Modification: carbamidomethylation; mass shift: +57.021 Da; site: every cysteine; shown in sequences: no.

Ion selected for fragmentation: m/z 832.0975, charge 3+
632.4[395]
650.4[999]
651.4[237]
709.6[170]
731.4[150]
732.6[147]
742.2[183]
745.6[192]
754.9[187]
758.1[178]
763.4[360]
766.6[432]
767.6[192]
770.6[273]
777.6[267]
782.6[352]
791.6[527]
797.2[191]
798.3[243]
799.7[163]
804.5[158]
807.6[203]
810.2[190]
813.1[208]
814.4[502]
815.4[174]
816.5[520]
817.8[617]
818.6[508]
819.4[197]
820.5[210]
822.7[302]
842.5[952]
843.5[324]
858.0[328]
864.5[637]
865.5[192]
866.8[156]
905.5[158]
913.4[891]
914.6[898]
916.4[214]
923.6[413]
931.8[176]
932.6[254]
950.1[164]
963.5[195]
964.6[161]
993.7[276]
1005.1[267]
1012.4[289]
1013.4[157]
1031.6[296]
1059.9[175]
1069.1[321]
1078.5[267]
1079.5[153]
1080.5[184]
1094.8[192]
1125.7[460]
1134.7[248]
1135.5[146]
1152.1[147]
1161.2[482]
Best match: KLIATDGVFSMDGFVAPLPDICK [0.90]
Chemical formula: C113H180N26O33S2
Precursor mass error: +2.4 ppm
Share of listed intensity explained: 20%
Cleavages seen: 6 of 22
Fragment matches: y5 (632.4); b15++ (791.6); b8 (798.3); y7 (842.5); y7 13C (843.5); y8 (913.4); y9 (1012.4); y9 13C (1013.4); b21++ (1094.8)

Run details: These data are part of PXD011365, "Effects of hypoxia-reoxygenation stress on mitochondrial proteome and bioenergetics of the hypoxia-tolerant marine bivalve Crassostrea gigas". Sample source (organism): Magallana gigas. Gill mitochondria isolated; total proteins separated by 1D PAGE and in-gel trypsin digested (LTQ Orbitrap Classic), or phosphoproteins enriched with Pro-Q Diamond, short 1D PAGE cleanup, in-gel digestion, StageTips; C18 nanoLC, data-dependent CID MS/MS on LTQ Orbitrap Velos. Digestion of the proteins employed trypsin. Low-resolution MS/MS; allow 0.5 m/z on fragment masses.